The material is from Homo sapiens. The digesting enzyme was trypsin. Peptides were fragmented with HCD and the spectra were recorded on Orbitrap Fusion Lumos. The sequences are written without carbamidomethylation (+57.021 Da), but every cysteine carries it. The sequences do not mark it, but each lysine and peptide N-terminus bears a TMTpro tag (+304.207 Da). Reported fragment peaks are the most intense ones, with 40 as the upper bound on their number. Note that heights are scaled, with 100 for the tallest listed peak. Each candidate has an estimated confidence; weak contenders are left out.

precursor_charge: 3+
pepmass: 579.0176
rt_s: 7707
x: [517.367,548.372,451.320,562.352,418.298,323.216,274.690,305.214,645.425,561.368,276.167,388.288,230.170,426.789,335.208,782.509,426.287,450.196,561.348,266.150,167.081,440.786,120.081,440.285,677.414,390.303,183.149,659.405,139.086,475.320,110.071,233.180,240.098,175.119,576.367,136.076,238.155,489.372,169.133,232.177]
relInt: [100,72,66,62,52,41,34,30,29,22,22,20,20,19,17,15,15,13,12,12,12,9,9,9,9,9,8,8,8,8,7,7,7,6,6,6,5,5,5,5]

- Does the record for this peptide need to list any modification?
  Yes, the peptide is modified: phosphorylation on S5.

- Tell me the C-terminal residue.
  That is lysine (K).

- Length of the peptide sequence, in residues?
  10 amino acid residues.

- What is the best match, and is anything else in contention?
  1. LVPVS[Phospho]PLPPK - 0.99

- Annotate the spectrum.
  {"517.367": "b2", "548.372": "y2", "451.320": "y1", "418.298": "b1", "323.216": "y3++", "274.690": "y2++", "305.214": "tag ion", "645.425": "y3", "782.509": "b5-H3PO4", "390.303": "a1", "489.372": "a2"}

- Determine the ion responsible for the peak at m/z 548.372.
  The ion y2 accounts for m/z 548.372: the last 2 residues (PK), charge 1+.

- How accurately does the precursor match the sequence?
  Theoretical m/z 579.0187; mass error -1.9 ppm.

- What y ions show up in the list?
  y1, y2 and y3.